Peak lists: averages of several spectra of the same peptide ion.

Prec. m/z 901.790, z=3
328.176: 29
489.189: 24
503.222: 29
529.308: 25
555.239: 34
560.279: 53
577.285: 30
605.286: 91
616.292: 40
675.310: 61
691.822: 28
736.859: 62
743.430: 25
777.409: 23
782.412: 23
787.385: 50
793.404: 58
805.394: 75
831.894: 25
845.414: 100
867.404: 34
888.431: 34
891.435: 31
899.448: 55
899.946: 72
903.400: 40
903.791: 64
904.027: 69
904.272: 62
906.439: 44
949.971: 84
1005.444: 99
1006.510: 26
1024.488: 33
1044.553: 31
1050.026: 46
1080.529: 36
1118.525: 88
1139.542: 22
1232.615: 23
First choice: YNLDVSITPNQNLILC(cam)GIDQAWR, probability 0.90
Modifications: carbamidomethylation on C16
Calculated mass: 2702.3486 Da
Protein's organism: Zea mays
Peak identities: 489.19 is b4-NH3; 503.22 is y8 2+; 560.28 is y4; 577.29 is a5; 605.29 is b5; 675.31 is y5; 777.41 is a7; 787.39 is b7-H2O; 805.39 is b7; 845.41 is y7; 888.43 is b8-H2O; 899.45 is y15 2+; 899.95 is y15 2+ iso1; 906.44 is b8; 949.97 is y16 2+; 1005.44 is y8; 1006.51 is y17 2+; 1050.03 is y18 2+; 1118.53 is y9

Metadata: Species of origin: Zea mays. Fragmentation type: CID.